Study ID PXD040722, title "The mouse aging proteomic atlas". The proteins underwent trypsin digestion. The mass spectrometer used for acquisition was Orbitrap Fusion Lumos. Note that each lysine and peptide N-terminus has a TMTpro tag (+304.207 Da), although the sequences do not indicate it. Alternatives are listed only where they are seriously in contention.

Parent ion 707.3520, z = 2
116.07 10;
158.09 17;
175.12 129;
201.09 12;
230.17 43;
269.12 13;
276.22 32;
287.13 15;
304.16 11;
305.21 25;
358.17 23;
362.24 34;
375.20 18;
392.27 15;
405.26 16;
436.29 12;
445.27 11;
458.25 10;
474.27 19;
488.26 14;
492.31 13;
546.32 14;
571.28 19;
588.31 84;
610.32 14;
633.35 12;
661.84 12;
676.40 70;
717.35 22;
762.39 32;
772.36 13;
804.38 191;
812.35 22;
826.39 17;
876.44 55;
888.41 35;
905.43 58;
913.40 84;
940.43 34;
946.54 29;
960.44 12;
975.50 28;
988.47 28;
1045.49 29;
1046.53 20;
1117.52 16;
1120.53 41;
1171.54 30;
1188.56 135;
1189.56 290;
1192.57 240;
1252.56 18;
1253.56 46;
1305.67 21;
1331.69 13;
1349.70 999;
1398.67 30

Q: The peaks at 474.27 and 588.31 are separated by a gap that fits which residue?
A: Peak-to-peak difference 114.04; matches asparagine (N), residue mass 114.04.

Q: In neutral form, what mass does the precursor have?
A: Take the m/z, subtract 1.00728, multiply what remains by 2, and you get 1412.689 Da.

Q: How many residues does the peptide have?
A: It contains 10 residues.

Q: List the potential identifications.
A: GM(+15.99)TSENVAER (99%)

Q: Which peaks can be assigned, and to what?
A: y1-17 = 158.09; y1 = 175.12; y2-17 = 287.13; y2 = 304.16; tag ion = 305.21; y3-17 = 358.17; b1 = 362.24; y3 = 375.20; b2-64 = 445.27; y4 = 474.27; b3-64 = 546.32; y5-17 = 571.28; y5 = 588.31; b3 = 610.32; b4-64 = 633.35; y6 = 717.35; b5-64 = 762.39; y7 = 804.38; b5 = 826.39; b6-64 = 876.44; y8-17 = 888.41; y8 = 905.43; b6 = 940.43; b7-64 = 975.50; y9-64 = 988.47

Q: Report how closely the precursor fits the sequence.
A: Expected m/z 707.3518; deviation +0.3 ppm.

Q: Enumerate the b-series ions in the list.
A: b1, b3, b5 and b6.

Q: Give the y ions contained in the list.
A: y1, y2, y3, y4, y5, y6, y7 and y8.

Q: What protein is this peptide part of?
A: 3-ketoacyl-CoA thiolase A, peroxisomal (Acaa1a, Q921H8), residues 182 to 191.